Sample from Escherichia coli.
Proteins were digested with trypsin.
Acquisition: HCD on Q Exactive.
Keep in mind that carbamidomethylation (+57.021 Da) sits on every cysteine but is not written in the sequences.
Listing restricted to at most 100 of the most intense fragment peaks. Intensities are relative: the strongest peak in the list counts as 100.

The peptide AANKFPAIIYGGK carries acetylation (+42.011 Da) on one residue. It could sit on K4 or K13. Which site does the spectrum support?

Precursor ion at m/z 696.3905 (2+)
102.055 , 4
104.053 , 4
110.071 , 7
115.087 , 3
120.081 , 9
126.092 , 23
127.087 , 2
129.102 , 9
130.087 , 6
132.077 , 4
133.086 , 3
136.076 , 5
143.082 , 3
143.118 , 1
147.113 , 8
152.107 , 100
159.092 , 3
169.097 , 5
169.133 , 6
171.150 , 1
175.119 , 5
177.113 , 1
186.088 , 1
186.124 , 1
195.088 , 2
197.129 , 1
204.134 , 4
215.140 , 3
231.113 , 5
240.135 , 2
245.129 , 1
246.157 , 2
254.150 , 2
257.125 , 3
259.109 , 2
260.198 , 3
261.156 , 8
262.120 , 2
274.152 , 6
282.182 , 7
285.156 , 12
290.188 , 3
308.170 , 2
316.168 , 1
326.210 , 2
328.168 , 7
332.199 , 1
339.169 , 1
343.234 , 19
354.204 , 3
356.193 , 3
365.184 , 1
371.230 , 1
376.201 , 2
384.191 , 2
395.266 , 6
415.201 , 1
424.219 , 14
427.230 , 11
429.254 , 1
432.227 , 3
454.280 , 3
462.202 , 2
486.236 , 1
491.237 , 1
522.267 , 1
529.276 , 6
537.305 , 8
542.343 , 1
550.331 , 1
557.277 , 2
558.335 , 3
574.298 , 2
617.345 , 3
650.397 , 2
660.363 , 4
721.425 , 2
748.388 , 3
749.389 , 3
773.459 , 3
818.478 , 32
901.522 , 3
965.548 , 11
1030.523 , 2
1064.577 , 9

Putting the modification on K4 matches y4+ at 424.219, y8+ at 818.478 and y9+ at 965.548; putting it on K13 does not. The peptide is AANK(ac)FPAIIYGGK; the site is K4.

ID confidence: 90%
Explained peaks:
y1+ 147.113
y2+ 204.134
y3+ 261.156
y4+ 424.219
y5+ 537.305
y7+ 721.425
y8+ 818.478
y9+ 965.548
b2+ 143.082
b3+ 257.125
b4+ 427.230
b5+ 574.298
y1-H2O+ 129.102
y1-NH3+ 130.087
y2-H2O+ 186.124
b5-NH3+ 557.277
a2+ 115.087
internal PAI 282.182
internal FPA 316.168
internal ANK(ac) 356.193
internal PAII 395.266
internal FPAI 429.254
internal NK(ac)F 432.227
internal NK(ac)FP 529.276
imm F 120.081
imm K(ac)-NH3 126.092
imm Y 136.076
imm K(ac) 143.118